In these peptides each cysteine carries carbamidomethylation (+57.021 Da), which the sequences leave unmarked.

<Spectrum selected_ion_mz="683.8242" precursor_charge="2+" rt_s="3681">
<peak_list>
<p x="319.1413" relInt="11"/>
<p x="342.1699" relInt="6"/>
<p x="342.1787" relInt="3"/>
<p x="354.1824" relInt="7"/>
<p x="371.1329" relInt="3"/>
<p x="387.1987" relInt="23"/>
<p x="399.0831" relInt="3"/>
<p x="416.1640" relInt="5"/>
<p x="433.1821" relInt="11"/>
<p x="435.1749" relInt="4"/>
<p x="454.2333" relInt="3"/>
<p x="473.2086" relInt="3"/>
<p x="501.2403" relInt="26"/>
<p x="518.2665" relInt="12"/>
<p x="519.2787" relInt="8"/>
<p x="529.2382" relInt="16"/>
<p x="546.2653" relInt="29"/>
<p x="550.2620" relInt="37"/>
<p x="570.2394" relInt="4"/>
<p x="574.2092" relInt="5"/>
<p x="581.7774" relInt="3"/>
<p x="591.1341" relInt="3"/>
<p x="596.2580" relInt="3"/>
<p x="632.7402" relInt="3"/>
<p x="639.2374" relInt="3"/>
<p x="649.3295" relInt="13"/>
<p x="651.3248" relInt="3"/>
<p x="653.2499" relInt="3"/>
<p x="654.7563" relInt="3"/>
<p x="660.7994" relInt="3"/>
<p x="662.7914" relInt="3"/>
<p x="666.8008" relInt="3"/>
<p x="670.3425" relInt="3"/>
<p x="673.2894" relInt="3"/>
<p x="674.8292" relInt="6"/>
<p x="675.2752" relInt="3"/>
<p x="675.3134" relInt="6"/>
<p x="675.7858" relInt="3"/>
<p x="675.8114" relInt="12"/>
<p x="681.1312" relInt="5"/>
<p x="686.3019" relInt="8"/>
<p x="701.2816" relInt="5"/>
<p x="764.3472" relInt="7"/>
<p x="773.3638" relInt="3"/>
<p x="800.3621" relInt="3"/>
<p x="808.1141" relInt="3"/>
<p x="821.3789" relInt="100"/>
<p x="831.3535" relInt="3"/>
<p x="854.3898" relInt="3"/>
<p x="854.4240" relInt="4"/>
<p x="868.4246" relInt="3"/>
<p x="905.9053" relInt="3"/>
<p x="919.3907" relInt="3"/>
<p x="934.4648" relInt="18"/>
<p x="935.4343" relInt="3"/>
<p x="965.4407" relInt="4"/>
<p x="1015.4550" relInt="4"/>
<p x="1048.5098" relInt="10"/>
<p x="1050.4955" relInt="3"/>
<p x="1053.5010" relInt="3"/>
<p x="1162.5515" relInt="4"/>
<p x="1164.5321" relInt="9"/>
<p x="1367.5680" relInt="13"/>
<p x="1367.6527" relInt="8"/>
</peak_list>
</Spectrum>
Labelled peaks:
- b3, 319.1413
- int NNI, 342.1787
- y3, 387.1987
- b4, 433.1821
- b5-17, 529.2382
- b5, 546.2653
- y4, 550.2620
- y10^2, 581.7774
- y5, 649.3295
- prec-17^2, 675.3134
- b7-17, 701.2816
- y6, 764.3472
- b8-17, 800.3621
- y7, 821.3789
- y8, 934.4648
- y9, 1048.5098
- y10, 1162.5515
Plausible peptides:
#1 GFNNIGDVYPDR | 99%
Mods: none; Molecular formula: C60H87N17O20; Precursor error: +1.8 ppm; Explained intensity: 56%; Backbone bonds with an ion: 8 of 11; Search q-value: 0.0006; Neutral mass: 1365.634 Da

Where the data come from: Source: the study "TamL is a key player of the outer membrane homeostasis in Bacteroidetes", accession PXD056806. The sample was prepared from Flavobacterium johnsoniae. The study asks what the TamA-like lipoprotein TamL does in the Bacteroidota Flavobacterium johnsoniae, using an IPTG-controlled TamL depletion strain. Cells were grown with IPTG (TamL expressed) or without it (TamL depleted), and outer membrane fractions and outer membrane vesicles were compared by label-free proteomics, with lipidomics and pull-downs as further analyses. Experimental condition: medium: CYE medium. The digest was prepared with trypsin. Instrument used: timsTOF Pro.